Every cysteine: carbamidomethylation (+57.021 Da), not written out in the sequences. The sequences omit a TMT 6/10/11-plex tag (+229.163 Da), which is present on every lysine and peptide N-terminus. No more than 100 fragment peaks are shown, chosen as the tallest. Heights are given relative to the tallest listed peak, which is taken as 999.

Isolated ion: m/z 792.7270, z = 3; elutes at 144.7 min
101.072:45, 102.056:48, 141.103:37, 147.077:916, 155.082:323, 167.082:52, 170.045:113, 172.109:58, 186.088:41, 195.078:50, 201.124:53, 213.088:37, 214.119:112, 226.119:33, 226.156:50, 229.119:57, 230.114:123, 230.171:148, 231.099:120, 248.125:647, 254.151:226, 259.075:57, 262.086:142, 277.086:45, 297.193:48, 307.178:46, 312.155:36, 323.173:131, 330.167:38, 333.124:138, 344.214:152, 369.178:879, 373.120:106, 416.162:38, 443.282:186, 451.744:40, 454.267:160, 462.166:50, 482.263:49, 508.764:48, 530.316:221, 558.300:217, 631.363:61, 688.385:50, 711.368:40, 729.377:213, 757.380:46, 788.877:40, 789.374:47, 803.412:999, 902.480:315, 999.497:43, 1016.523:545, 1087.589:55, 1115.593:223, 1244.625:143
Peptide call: NVSTGDVNVEM[Oxidation]NAAPGVDLTQ
Estimated confidence: high, 99%
Modifications: oxidation on M11
Calculated mass: 2375.1478 Da
Precursor error: +4.8 ppm
Bonds covered: 13 of 20
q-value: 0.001
Measured neutral mass: 2375.159 Da
Peptide ends: one end was not made by the enzyme
Order not shown by the fragments: M11-A14, P15-L19
What each peak is: y1 = 147.077; y2 = 248.125; y7 = 729.377; b1 = 344.214; b2 = 443.282; b3 = 530.316; b4 = 631.363; b5 = 688.385; b6 = 803.412; b7 = 902.480; b8 = 1016.523; b9 = 1115.593; b10 = 1244.625; y2-H2O = 230.114; y2-NH3 = 231.099; y7-H2O = 711.368; b8-NH3 = 999.497; int. PG = 155.082; int. NA = 186.088; int. VE-CO = 201.124; int. VN = 214.119; int. APG = 226.119; int. VE = 229.119; int. PGV = 254.151; int. EM[Oxidation]-H2O = 259.075; int. M[Oxidation]N = 262.086; int. EM[Oxidation] = 277.086; int. DLT-H2O = 312.155; int. DLT = 330.167; int. M[Oxidation]NA = 333.124; int. PGVD = 369.178; int. EM[Oxidation]NA = 462.166; int. PGVDL = 482.263; imm Q = 101.072; imm E = 102.056; intact tag = 230.171

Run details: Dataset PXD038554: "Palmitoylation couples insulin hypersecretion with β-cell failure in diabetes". Organism: Mus musculus. Experimental condition: material: pancreatic islets; extract: acyl-RAC palmitoylated protein enrichment. Peptides were generated by digestion with trypsin. The instrument was Q Exactive HF.